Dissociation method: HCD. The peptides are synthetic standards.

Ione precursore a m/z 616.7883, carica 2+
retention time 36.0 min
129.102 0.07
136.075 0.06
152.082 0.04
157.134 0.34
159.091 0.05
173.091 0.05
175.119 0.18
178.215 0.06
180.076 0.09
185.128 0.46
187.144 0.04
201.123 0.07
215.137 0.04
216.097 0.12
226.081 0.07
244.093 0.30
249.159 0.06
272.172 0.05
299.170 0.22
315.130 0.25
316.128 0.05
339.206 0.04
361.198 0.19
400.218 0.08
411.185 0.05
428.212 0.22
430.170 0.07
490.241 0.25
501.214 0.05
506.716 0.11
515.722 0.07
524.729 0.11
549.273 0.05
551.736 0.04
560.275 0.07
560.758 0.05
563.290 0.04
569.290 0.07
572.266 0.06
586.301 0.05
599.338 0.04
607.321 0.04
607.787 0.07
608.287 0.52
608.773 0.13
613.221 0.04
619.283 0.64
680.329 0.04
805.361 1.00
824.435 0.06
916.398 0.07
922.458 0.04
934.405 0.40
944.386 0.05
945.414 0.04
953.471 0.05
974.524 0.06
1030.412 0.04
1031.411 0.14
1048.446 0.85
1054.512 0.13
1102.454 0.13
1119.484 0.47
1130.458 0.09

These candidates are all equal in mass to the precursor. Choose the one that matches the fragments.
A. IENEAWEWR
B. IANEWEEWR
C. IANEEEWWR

Result: B, IANEWEEWR. Matches (b and y ions) = 4 for A, 12 for B and 10 for C.

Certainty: 0.99
Ions assigned: {"y5": 805.361, "y7": 1048.446, "y4": 619.283, "y8": 1119.484, "b2": 185.128, "y6": 934.405, "a2": 157.134, "internal NE": 244.093, "y3": 490.241, "internal ANE": 315.130, "b3": 299.170, "b4": 428.212, "y2": 361.198, "y1": 175.119, "y8-NH3": 1102.454, "internal NE-CO": 216.097, "y7^2": 524.729, "a4": 400.218, "y7-H2O^2": 515.722, "internal NE-H2O": 226.081, "y6-H2O": 916.398, "internal NEW": 430.170, "prec-H2O^2": 607.787, "internal EW": 316.128, "W immonium": 159.091, "b4-NH3": 411.185, "y8-NH3^2": 551.736}